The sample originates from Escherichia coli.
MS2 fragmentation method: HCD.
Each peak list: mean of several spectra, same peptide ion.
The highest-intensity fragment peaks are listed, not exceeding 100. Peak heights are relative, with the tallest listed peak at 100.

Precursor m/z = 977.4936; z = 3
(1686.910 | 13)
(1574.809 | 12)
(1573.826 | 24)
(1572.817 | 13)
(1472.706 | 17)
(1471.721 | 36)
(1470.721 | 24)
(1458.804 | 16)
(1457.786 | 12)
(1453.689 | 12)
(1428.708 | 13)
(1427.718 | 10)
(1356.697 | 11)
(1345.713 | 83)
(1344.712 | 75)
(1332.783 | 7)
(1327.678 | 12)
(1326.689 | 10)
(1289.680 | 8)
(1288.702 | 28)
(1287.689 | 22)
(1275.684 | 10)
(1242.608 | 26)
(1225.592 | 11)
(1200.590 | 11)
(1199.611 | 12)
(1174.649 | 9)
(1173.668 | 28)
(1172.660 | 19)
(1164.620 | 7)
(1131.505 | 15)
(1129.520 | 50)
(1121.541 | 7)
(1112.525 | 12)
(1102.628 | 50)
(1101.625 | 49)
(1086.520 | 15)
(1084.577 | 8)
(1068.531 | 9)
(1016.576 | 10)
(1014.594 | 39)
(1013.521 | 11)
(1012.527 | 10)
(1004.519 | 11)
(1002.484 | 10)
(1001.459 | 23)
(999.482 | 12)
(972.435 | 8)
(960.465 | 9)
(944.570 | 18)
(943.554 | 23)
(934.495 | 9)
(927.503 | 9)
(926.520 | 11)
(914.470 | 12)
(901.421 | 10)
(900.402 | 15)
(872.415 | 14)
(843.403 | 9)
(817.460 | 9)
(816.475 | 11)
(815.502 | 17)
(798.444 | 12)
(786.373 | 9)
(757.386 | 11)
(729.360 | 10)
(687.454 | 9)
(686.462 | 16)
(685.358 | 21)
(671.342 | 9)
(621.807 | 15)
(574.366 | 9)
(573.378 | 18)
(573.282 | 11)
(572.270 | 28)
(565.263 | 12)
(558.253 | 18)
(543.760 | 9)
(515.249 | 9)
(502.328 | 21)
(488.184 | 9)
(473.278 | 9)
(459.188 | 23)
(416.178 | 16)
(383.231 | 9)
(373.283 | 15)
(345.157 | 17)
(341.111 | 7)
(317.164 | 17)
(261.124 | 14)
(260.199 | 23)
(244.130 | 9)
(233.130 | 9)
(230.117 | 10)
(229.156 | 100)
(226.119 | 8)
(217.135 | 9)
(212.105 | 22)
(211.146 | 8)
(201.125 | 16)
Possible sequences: {"SVNDVK[+45.9877]ADEQILDIGDASAQELAEILK": "99%"}
Bonds covered: 14 of 26; Protein match: Phosphoglycerate kinase (pgk, P0A799); Protein positions: 273-299; Order not fixed by the main ion series: S1-D4, K6-L12, E21-A23, L26-K27
Ions assigned: y13 isotope (1345.713); y13 (1344.712); y10 isotope (1102.628); y10 (1101.625); y9 (1014.594); y12 isotope (1288.702); y2 (260.199); y8 (943.554); y12 (1287.689); ASA-H2O internal (212.105); y4 (502.328); y11 (1172.660); y8 isotope (944.570); y7 (815.502); y14 isotope (1458.804); b4 (416.178); y3 (373.283); y15 (1572.817); y13-NH3 (1327.678); y14 (1457.786); y22-H2O^2 (1199.611); y8-NH3 (926.520); y13-H2O (1326.689); ASA internal (230.117); b5 (515.249)